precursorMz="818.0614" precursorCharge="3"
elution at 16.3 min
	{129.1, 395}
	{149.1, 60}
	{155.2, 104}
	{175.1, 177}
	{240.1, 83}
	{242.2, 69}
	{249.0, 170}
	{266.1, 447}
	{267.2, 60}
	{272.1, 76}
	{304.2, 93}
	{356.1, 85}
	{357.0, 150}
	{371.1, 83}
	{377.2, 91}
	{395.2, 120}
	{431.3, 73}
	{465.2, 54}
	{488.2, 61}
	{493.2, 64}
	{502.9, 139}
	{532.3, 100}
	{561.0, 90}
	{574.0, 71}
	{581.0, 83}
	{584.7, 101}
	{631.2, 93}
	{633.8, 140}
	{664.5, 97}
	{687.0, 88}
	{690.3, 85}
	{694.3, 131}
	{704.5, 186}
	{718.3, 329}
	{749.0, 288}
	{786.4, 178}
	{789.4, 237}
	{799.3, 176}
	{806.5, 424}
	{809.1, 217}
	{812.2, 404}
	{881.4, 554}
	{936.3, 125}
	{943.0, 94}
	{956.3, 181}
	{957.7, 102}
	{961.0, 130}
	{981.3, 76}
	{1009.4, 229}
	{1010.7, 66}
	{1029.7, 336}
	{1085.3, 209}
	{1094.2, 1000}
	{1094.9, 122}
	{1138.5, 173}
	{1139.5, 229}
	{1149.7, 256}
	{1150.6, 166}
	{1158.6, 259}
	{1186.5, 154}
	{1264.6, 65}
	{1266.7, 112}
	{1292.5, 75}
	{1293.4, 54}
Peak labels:
| m/z | ion |
|---|---|
| 1094.2 | y18^2+ |
| 881.4 | y7 |
| 266.1 | b2 |
| 806.5 | y13^2+ |
| 812.2 | parent-H2O^3+ |
| 1029.7 | y17^2+ |
| 718.3 | y6 |
| 749.0 | y12^2+ |
| 1139.5 | b19^2+ |
| 1009.4 | y8 |
| 956.3 | b8 |
| 786.4 | b13^2+ |
| 175.1 | y1 |
| 1138.5 | y9 |
| 249.0 | b2-NH3 |
| 1186.5 | b10 |
| 633.8 | y10^2+ |
| 694.3 | b6 |
| 961.0 | b16^2+ |
| 395.2 | b3 |
| 1266.7 | y10 |
| 584.7 | b10-H2O^2+ |
| 532.3 | y4 |
| 631.2 | y5 |
| 377.2 | b3-H2O |
| 687.0 | y17^3+ |
| 431.3 | y3 |
Candidates, best first:
#1 HQEGEIFDTEKEKYSVTQQR | 0.99
Molecular formula: C105H162N30O38
Calculated monoisotopic mass: 2451.1666 Da
Share of listed intensity explained: 59%
Neutral mass: 2451.162 Da

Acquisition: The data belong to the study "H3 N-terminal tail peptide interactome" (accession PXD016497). The sample under study is from Xenopus laevis. Protease used: trypsin. Run on Orbitrap Fusion, fragmented with HCD. Fragment masses are of low resolution, good to about 0.5 m/z.